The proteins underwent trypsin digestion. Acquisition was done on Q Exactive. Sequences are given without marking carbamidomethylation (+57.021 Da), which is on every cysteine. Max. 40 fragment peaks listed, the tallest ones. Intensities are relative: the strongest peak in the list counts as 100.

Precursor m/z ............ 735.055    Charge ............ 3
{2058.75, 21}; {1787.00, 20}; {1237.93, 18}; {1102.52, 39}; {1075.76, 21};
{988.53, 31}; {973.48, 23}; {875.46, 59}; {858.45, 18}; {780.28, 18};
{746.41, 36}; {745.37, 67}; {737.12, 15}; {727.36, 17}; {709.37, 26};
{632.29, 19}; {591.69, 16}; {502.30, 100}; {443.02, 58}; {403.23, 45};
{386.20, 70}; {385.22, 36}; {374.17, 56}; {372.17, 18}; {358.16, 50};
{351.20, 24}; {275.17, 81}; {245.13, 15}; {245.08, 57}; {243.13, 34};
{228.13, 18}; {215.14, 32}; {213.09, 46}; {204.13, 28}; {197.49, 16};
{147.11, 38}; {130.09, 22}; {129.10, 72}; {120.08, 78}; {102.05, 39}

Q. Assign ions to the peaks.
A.
102.05 → E immonium
129.10 → y1-H2O
130.09 → y1-NH3
147.11 → y1
204.13 → y2
215.14 → int EI-CO
228.13 → int VQ
243.13 → int EI
245.08 → int DE
245.13 → int ML
275.17 → y3
358.16 → int IDE
372.17 → int EEI
374.17 → int LEM
385.22 → y4-H2O
386.20 → y4-NH3
403.23 → y4
502.30 → y5
632.29 → b6
727.36 → b7-H2O
745.37 → b7
746.41 → y7
858.45 → b8
875.46 → y8
973.48 → b9
988.53 → y9
1102.52 → b10

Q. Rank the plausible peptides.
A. GTSKEEIIDELLEMLVQAGK
Confidence: very high, 99%
Alternatives: none in contention

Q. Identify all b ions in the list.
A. b6, b7, b8, b9 and b10.

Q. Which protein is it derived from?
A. PTS EIIA type-2 domain-containing protein (HMPREF9195_00897, A0AA87TFD1, Treponema medium), residues 18 to 37.

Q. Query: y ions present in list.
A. y1, y2, y3, y4, y5, y7, y8 and y9.

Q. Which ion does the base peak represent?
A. The ion y5 accounts for m/z 502.30: the last 5 residues (VQAGK), charge 1+.